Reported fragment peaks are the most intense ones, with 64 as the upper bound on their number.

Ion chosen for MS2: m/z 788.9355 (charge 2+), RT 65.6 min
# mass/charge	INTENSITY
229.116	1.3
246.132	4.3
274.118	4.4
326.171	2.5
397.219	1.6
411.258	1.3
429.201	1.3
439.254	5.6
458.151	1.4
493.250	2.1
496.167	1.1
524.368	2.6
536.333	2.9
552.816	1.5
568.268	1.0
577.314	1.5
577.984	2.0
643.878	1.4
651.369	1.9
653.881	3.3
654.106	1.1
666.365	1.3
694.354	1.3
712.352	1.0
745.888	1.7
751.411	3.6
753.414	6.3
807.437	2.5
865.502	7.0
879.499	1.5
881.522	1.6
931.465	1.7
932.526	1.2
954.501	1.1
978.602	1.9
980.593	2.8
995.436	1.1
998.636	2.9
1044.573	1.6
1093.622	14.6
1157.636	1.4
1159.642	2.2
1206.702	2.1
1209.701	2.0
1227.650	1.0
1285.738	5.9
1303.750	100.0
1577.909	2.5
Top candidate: SWPLDLLTDYIIK [very high, 99%]
PTMs: none | Chemical formula: C76H117N15O21 | Cleavages seen: 6 of 12 | Neutral mass: 1575.856 Da | Residues whose order the peaks leave open: S1-W2, L7-T8, D9-K13
Matched peaks: 229.116 int(LD); 274.118 b2; 326.171 int(PLD); 439.254 int(PLDL); 651.369 y5; 694.354 b6-H2O; 807.437 b7-H2O; 865.502 y7; 978.602 y8; 1093.622 y9; 1206.702 y10; 1285.738 y11-H2O; 1303.750 y11

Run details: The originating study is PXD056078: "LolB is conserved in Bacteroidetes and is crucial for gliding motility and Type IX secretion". The sample derives from Flavobacterium johnsoniae. Protease used: trypsin. Mass spectrometer: timsTOF Pro.